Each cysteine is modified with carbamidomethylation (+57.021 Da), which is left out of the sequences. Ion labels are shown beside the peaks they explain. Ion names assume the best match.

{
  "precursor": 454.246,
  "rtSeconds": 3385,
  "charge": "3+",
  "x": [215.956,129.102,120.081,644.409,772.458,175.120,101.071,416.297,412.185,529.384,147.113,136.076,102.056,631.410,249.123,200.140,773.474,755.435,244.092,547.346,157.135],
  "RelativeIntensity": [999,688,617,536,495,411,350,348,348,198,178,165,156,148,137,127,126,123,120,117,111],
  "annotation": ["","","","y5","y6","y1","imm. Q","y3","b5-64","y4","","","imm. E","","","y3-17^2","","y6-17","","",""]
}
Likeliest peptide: M[+15.9949]GAEAIQDLLKR
Est. probability: 90%
Modifications: oxidation on M1
Monoisotopic mass: 1359.7180 Da
Share of listed intensity explained: 48%
Backbone bonds with an ion: 5 of 11
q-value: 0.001
Source protein: DNA-directed RNA polymerase subunit beta' (rpoC, Q8DS47)
Species: Streptococcus mutans

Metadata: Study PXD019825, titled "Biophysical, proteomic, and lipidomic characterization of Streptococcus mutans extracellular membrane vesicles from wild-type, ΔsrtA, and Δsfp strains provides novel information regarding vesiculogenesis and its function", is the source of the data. Sample from Streptococcus mutans serotype C. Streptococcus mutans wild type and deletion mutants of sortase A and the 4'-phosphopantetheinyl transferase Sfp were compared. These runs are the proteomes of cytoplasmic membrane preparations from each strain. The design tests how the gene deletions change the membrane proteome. Recorded for this sample: material: cytoplasmic membrane; medium: Terleckyj defined medium; genotype: sfp deletion. Digestion of the proteins employed trypsin. Data acquired on Q Exactive HF.